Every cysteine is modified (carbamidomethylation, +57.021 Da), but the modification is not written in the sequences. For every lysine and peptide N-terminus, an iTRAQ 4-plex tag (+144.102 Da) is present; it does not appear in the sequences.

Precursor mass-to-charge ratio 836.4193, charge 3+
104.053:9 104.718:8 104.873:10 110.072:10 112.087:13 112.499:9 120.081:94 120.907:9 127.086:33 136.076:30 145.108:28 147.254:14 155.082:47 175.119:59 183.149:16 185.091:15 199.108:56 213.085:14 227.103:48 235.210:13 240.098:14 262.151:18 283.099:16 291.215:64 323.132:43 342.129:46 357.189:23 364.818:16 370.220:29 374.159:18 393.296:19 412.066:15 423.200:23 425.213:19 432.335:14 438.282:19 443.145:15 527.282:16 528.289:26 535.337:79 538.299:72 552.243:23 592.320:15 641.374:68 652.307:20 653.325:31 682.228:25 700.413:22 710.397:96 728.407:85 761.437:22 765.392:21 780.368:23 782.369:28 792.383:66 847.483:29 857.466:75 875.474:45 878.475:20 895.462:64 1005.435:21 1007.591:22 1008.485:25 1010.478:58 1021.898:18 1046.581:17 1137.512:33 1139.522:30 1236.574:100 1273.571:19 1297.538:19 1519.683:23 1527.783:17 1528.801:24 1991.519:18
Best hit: PQTGLSFLGPEPEDLEDLYSR [high, 99%]
Chemical formula: C109[13C]3H171N26[15N]O38
Theoretical neutral mass: 2506.2349 Da
Share of listed intensity explained: 55%
Backbone bonds with an ion: 15 of 20
From protein: 26S proteasome regulatory subunit 6B (Psmc4, P54775)
Precursor neutral mass: 2506.236 Da
Peak identities: 1236.574 = y10; 710.397 = b6-18; 120.081 = imm F; 728.407 = b6; 857.466 = b7-18; 538.299 = y4; 641.374 = b5; 175.119 = y1; 1010.478 = y8; 199.108 = internal-PE-28; 227.103 = internal-PE; 155.082 = internal-GP; 342.129 = internal-PED; 875.474 = b7; 127.086 = internal-GP-28; 653.325 = y5; 136.076 = imm Y; 1139.522 = y9; 370.220 = b2; 847.483 = a7; 145.108 = tag ion; 782.369 = y6; 528.289 = b4; 1519.683 = y13; 700.413 = a6; 425.213 = y3; 262.151 = y2; 112.087 = imm R-17

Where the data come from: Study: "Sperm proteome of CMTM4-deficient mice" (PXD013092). Taxon: Mus musculus. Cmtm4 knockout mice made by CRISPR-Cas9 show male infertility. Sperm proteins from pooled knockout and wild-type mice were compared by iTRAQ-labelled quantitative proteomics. Digestion enzyme: trypsin. Mass spectrometer used: Q Exactive.